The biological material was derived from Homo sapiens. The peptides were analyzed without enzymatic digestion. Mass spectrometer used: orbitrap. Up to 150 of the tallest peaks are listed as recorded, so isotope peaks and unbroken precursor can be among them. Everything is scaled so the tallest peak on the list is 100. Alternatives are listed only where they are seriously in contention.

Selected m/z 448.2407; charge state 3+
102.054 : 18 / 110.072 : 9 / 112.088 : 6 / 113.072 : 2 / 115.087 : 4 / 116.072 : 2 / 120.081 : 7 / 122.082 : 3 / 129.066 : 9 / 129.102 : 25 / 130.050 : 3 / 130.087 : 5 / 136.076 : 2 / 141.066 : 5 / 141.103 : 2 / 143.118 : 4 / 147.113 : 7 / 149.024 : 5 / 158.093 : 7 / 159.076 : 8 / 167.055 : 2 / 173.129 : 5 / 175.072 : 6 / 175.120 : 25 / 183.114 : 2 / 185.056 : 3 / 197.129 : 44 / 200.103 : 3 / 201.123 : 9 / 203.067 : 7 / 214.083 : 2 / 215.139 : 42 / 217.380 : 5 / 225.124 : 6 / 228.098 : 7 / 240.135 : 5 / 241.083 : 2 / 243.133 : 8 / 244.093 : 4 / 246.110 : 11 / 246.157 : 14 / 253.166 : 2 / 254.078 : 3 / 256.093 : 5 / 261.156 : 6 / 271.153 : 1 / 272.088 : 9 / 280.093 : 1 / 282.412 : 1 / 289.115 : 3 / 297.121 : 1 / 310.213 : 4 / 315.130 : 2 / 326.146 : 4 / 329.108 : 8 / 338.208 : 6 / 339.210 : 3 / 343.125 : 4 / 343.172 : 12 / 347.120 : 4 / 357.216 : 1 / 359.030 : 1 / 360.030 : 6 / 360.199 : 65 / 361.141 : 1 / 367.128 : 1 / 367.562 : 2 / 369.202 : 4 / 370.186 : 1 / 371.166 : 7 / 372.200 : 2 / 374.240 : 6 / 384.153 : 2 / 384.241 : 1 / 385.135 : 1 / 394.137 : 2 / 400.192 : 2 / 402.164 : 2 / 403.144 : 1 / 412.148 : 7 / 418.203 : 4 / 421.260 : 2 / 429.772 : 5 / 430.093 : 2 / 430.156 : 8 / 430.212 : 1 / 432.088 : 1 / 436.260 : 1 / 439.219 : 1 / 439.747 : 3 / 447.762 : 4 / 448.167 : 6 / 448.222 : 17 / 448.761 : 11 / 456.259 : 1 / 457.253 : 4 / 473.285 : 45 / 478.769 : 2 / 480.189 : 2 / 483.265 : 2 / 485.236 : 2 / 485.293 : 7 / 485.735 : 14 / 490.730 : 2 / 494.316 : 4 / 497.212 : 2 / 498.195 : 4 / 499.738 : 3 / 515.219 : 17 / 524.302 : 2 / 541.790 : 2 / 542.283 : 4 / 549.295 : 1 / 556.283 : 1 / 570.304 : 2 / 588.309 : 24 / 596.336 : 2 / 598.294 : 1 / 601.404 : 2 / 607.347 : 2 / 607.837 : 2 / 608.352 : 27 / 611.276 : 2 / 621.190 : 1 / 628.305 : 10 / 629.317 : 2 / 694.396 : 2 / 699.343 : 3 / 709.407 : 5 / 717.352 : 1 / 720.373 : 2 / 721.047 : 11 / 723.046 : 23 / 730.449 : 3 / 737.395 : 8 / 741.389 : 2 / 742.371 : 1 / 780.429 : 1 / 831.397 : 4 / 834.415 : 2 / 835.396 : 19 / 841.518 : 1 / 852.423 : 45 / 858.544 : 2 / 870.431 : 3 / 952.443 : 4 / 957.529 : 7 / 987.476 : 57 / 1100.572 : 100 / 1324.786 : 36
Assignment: EIIRNEDINAR (confidence 99%)
Chemical formula: C55H95N19O20; Calculated monoisotopic mass: 1341.7001 Da; Precursor error: +0.1 ppm; Explained intensity: 46%; Cleavages seen: 8 of 10; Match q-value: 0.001; Protein match: Ras-specific guanine nucleotide-releasing factor 1 (RASGRF1, Q13972); Residues: 1096-1106
Peak identities:
- 175.120: y1+
- 246.157: y2+
- 360.199: y3+
- 473.285: y4+
- 588.309: y5+
- 717.352: y6+
- 831.397: y7+
- 1100.572: y9+
- 243.133: b2+
- 870.431: b7+
- 158.093: y1-NH3+
- 343.172: y3-NH3+
- 456.259: y4-NH3+
- 570.304: y5-H2O+
- 699.343: y6-H2O+
- 485.735: y8-NH3++
- 541.790: y9-H2O++
- 542.283: y9-NH3++
- 225.124: b2-H2O+
- 338.208: b3-H2O+
- 494.316: b4-H2O+
- 608.352: b5-H2O+
- 737.395: b6-H2O+
- 369.202: b6-H2O++
- 852.423: b7-H2O+
- 102.054: a1+
- 215.139: a2+
- 244.093: internal NE
- 271.153: internal RN
- 400.192: internal RNE
- 515.219: internal RNED
- 112.088: immonium R-NH3
- 339.210: b3-H2O+ 13C
Probable co-eluting peptide: ELIEKEKVLNK, charge 3, m/z 448.27; its peaks: y1+ 147.113, y2+ 261.156, y3+ 374.240, y5+ 601.404, y6+ 730.449, y7+ 858.544